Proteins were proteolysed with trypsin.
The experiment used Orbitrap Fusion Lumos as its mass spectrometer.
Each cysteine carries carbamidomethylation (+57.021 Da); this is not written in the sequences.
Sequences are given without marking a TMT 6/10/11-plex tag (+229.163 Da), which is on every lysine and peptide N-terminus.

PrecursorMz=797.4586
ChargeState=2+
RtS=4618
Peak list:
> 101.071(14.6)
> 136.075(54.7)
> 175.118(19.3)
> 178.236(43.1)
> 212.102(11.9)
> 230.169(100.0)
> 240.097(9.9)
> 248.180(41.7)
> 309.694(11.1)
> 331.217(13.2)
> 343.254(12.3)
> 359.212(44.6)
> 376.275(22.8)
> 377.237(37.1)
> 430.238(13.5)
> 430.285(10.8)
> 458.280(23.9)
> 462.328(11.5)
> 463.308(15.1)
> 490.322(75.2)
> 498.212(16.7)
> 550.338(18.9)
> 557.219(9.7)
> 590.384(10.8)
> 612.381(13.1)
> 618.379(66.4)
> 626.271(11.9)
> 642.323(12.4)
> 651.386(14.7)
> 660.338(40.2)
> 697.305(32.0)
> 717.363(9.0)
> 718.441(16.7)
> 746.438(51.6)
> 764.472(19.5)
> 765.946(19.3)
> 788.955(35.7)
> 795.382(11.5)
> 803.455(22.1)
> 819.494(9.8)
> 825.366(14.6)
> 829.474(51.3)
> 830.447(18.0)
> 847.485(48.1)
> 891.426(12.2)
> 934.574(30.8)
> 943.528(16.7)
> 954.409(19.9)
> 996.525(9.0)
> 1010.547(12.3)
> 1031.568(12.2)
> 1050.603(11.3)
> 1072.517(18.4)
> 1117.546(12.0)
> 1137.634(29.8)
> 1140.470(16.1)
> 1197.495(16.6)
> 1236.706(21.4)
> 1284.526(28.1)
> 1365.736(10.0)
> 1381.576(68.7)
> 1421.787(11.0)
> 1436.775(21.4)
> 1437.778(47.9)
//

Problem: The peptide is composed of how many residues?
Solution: It has 11 residues.

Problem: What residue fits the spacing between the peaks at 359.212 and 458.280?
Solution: Difference 99.068, in line with valine (V) (residue mass 99.068).

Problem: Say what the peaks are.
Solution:
230.169 intact tag
359.212 b1
660.338 b4
934.574 y7
458.280 b2
376.275 y1
764.472 y5
550.338 y3
830.447 b6
943.528 b7
463.308 y2
651.386 y4
331.217 a1
642.323 b4-18
430.285 a2
717.363 b5

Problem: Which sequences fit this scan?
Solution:
* EVSDGLLTSSK	99%
Probable second peptide in the scan: FIQQTYPSGGEEQAQYCR, 3+, precursor 797.71. Ions: y1 175.118, b2 490.322, y3 498.212, b3 618.379, y4 626.271, y5 697.305, b4 746.438, y6 825.366, b5 847.485, y7 954.409, b6 1010.547, y9 1140.470, y10 1197.495, y11 1284.526, y12 1381.576